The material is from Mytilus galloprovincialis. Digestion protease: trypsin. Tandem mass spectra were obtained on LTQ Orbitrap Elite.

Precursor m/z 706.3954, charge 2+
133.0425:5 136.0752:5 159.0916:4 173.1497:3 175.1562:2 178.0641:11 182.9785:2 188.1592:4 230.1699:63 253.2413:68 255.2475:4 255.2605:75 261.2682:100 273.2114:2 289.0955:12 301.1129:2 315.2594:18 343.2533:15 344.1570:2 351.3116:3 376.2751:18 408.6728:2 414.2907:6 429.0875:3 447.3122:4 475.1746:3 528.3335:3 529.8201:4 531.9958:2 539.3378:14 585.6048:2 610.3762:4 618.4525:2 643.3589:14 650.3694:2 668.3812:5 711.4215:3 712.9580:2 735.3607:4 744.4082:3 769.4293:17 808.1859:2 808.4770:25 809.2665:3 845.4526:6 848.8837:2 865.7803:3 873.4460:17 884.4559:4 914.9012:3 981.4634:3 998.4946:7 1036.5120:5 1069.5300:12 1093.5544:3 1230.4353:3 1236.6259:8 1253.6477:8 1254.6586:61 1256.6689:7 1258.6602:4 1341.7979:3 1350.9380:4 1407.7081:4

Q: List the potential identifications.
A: (tmt)-LANDTEYK(tmt) 99%

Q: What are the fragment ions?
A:
| m/z | ion |
|---|---|
| 136.0752 | imm(Y) |
| 230.1699 | tag ion |
| 301.1129 | internal-AND |
| 315.2594 | a1 |
| 343.2533 | b1 |
| 376.2751 | y1 |
| 414.2907 | b2 |
| 528.3335 | b3 |
| 539.3378 | y2 |
| 643.3589 | b4 |
| 650.3694 | y3-H2O |
| 668.3812 | y3 |
| 744.4082 | b5 |
| 769.4293 | y4 |
| 845.4526 | a6 |
| 873.4460 | b6 |
| 884.4559 | y5 |
| 981.4634 | y6-NH3 |
| 998.4946 | y6 |
| 1036.5120 | b7 |
| 1069.5300 | y7 |

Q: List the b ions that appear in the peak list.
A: b1, b2, b3, b4, b5, b6 and b7.

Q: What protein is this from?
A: DUF5580 domain-containing protein (MGAL_10B053419, A0A8B6D7Z3), residues 201 to 208.

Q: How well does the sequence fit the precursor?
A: theoretical_mz=706.3953; error=+0.1 ppm.

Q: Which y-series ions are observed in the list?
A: y1, y2, y3, y4, y5, y6 and y7.